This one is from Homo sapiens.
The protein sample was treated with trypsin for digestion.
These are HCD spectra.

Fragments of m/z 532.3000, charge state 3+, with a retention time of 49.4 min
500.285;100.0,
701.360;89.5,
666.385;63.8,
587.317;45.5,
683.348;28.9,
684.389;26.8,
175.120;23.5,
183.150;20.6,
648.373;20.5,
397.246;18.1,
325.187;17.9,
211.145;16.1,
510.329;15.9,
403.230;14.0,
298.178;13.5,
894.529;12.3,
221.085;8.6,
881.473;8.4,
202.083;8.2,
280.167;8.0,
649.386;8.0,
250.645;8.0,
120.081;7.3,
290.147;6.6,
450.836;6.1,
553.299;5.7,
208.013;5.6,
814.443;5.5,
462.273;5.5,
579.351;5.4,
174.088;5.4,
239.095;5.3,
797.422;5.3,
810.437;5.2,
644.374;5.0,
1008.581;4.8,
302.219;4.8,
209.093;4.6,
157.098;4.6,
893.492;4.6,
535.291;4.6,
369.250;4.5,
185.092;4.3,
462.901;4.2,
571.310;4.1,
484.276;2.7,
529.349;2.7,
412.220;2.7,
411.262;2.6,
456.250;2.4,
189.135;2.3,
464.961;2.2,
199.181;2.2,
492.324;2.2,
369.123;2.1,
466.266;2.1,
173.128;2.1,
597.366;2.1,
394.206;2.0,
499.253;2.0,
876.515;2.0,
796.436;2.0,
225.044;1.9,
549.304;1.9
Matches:
#1 IPSIVSSPLNSPLDR: 0.98
Mods: none | Calculated mass: 1593.8726 Da | Precursor error: +3.5 ppm | Intensity explained: 81%
Peak annotations:
  157.098 PS-CO internal
  174.088 NS-CO internal
  175.120 y1
  183.150 a2
  185.092 PS internal
  202.083 NS internal
  211.145 b2
  250.645 y4^2
  280.167 b3-H2O
  290.147 y2
  298.178 b3
  325.187 PLN internal
  397.246 PSIV internal
  403.230 y3
  411.262 b4
  412.220 SPLN internal
  456.250 y8^2
  484.276 PSIVS internal
  492.324 b5-H2O
  500.285 y4
  510.329 b5
  571.310 PSIVSS internal
  579.351 b6-H2O
  587.317 y5
  597.366 b6
  666.385 b7-H2O
  683.348 y6-H2O
  684.389 b7
  701.360 y6
  796.436 y7-H2O
  797.422 y7-NH3
  814.443 y7
  876.515 b9-H2O
  893.492 y8-H2O
  894.529 b9
  1008.581 b10